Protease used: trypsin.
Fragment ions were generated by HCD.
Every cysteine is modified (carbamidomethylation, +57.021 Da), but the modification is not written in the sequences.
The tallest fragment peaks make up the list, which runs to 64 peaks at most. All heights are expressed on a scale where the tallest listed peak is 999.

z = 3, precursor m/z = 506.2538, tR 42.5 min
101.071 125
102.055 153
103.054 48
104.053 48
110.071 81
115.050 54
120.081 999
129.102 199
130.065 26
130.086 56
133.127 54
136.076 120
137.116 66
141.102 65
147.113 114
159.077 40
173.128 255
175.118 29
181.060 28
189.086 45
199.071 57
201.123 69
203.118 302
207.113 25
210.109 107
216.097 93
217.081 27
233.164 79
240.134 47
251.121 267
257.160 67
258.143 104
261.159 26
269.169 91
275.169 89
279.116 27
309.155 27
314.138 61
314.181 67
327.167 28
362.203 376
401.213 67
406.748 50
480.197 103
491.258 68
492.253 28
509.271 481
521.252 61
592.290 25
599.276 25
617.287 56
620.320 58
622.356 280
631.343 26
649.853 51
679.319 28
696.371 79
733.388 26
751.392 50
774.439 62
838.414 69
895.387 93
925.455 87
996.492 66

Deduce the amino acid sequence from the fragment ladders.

The precursor, m/z 506.2538 with charge state 3+, has neutral mass 1515.740 Da.

From the C-terminus, the y series, with water plus one proton (19.018) as its origin:
y1 147.113: +128.095 = K
y2 275.169: +128.056 = Q
y3 362.203: +87.034 = S
y4 509.271: +147.068 = F
y5 622.356: +113.085 = L/I
y6 751.392: +129.036 = E
y7 838.414: +87.022 = S
y8 925.455: +87.041 = S
y9 996.492: +71.037 = A
Last y ion to MH+: 520.25 = an open gap

b ions in order from the N-terminus, measured from a proton (1.007):
b(n) 115.050: +114.043 = a gap consistent with N, or G + G
b(n) 521.252: +406.202 = an open gap
b(n) 592.290: +71.038 = A
b(n) 679.319: +87.029 = S
b(n) 895.387: +216.068 = maybe D + T, or E + S; order not shown

Partial sequence: [114.043 Da][406.202 Da]ASSELFSQK. L = Leu or Ile.

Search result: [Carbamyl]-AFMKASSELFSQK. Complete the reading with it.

[Carbamyl]-A accounts for the 114.043 gap (calc. 114.043).
FMK accounts for the 406.202 gap (calc. 406.204).
Peptide mass: 1515.739 Da (calculated).

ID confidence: very strong
Fragment annotation: {"imm. F": 120.08, "y4": 509.27, "y3": 362.20, "y5": 622.36, "internal FM-CO": 251.12, "y1-H2O": 129.10, "imm. E": 102.06, "imm. Q": 101.07, "y1": 147.11, "y2-NH3": 258.14, "b8": 895.39, "internal SQ": 216.10, "y2": 275.17, "y8": 925.46, "internal LF-CO": 233.16, "y7": 838.41, "y4-H2O": 491.26, "y2-H2O": 257.16, "y9": 996.49, "b4": 521.25, "internal SE-H2O": 199.07, "y1-NH3": 130.09, "b1": 115.05, "y6": 751.39, "imm. M": 104.05, "internal SE-CO": 189.09, "internal AS": 159.08, "b6": 679.32, "y4-NH3": 492.25, "internal SE": 217.08, "internal FM": 279.12, "internal LF": 261.16, "y6-H2O": 733.39, "b5": 592.29}